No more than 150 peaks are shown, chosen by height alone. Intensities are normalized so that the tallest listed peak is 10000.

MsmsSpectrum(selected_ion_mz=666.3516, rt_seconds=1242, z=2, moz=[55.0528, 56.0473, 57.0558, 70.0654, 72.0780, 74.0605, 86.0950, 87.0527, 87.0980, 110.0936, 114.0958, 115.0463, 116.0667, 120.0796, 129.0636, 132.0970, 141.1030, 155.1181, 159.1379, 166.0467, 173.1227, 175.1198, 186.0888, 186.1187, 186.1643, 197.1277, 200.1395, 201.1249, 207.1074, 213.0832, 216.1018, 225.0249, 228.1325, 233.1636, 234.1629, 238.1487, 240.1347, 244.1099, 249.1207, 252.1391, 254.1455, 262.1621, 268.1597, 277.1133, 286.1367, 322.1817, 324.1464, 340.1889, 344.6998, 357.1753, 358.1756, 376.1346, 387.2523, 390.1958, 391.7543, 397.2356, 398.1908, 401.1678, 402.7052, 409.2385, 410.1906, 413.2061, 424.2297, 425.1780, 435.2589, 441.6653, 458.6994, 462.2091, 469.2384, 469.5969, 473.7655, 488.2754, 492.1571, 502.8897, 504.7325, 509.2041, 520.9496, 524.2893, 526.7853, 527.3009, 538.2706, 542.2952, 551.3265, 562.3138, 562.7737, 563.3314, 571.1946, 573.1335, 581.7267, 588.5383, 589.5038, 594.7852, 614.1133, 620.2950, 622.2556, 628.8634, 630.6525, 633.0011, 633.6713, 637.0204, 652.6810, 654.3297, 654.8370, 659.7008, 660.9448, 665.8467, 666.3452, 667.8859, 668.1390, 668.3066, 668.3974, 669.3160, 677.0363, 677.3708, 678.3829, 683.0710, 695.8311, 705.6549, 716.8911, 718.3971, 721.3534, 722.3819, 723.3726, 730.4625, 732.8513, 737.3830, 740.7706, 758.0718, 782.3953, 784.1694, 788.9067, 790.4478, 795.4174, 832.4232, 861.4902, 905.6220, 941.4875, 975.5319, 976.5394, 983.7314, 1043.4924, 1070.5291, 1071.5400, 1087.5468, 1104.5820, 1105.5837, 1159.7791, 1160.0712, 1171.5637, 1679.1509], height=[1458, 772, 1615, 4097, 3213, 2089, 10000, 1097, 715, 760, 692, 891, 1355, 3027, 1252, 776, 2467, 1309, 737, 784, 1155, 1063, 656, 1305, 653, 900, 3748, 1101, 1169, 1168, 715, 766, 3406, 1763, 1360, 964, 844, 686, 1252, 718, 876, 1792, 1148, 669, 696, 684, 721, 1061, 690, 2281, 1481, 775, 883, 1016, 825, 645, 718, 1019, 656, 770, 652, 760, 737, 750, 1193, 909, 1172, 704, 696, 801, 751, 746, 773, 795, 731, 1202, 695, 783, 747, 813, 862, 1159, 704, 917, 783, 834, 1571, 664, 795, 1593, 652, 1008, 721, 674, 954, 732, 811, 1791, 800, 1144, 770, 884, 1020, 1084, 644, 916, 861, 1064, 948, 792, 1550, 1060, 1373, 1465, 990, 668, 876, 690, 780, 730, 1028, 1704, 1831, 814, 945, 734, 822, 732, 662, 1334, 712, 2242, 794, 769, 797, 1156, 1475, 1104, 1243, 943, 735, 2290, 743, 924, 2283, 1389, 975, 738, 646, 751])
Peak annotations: [(175.1198, "y1 +R"), (322.1817, "y2 +F"), (563.3314, "y4 +QL"), (677.3708, "y5 +N"), (790.4478, "y6 +L"), (861.4902, "y7 +A"), (975.5319, "y8 +N"), (488.2754, "y8^2+"), (1104.5820, "y9 +E"), (228.1325, "b2 +NI"), (357.1753, "b3 +E"), (1087.5468, "y9-17"), (200.1395, "a2"), (86.0950, "L/I immonium"), (120.0796, "F immonium"), (87.0980, "L/I immonium iso1"), (976.5394, "y8 iso1"), (1105.5837, "y9 iso1")]
Plausible peptides: {"NIENALNQLFR": 0.99}
Error: -8.0 ppm
Cleavages seen: 8 of 10
From protein: SEA domain-containing protein (A0A8D0I471)
Location: 105-115
Taxon: Sus scrofa
Order not shown by the fragments: N1-I2, Q8-L9

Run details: Species: Sus scrofa domesticus. The sample: strain: Large White x Landrace crossbred sows; time: day 6 after onset of estrus or insemination; method: Agilent 6550 Q-TOF, reversed-phase C18, positive ESI, auto MS/MS. Peptides were generated by digestion with trypsin. Acquired with CID fragmentation.